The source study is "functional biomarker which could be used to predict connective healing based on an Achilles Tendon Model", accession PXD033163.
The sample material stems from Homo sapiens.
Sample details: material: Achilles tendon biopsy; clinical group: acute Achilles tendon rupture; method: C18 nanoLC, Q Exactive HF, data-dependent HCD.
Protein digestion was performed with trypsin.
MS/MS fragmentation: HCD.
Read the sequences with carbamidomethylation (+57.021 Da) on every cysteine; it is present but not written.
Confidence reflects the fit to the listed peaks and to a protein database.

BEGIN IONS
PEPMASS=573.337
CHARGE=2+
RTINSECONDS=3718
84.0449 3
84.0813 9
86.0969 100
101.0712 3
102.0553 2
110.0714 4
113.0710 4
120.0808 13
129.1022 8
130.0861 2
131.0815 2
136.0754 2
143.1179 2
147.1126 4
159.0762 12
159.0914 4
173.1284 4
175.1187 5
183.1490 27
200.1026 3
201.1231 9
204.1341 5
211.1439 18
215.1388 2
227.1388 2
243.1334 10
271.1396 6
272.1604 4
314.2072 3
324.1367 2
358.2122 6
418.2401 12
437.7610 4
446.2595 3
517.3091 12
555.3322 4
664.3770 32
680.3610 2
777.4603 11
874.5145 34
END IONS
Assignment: TGLPLFVGSVR, 0.99
Mods: none; Chemical formula: C53H88N14O14; Calculated mass: 1144.6604 Da; Matched intensity: 75%; Order taken from the database: T1-G2, G8-V10
Fragment annotation: y1 at 175.1187, y4 at 418.2401, y5 at 517.3091, y6 at 664.3770, y7 at 777.4603, y8 at 874.5145, y8^2 at 437.7610, b2 at 159.0762, b3 at 272.1604, a2 at 131.0815, int(LP-CO) at 183.1490, int(LP) at 211.1439, int(PLF) at 358.2122, L/I immonium at 86.0969, F immonium at 120.0808